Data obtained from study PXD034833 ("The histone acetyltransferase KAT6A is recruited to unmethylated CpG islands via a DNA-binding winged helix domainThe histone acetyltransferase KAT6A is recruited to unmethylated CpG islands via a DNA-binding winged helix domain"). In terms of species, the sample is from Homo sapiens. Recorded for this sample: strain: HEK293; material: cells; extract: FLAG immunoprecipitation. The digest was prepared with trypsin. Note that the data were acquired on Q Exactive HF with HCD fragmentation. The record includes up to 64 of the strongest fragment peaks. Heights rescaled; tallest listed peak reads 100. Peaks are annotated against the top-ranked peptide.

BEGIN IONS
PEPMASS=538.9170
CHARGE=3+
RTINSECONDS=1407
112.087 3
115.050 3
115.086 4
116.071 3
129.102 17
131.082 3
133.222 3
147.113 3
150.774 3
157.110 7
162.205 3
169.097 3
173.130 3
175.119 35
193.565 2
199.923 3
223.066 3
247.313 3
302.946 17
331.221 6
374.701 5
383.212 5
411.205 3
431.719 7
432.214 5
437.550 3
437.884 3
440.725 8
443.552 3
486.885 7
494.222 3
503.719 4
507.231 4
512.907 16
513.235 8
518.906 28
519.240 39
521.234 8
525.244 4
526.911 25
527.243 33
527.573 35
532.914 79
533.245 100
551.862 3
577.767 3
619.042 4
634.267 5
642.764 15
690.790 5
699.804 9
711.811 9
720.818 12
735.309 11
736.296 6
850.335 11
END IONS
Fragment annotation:
  112.087 imm(R-NH3)
  115.050 b2
  157.110 y1-H2O
  175.119 y1
  331.221 y2
  374.701 y5-NH3++
  383.212 y5++
  431.719 y6-H2O++
  432.214 y6-NH3++
  440.725 y6++
  503.719 b9++
  532.914 prec-H2O+++
  533.245 prec-NH3+++
  577.767 y8-H2O++
  642.764 b11++
  711.811 b12-H2O++
  720.818 b12++
  735.309 b7
  850.335 b8
Proposed sequence: GGGDRYEDRYDRR - very high, 99%
Theoretical neutral mass: 1613.7295 Da
Backbone bonds with an ion: 6 of 12
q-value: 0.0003
Protein match: Eukaryotic translation initiation factor 4B (EIF4B, P23588)
Protein positions: 293-305
Residues the ladder does not order: G3-E7, Y10-D11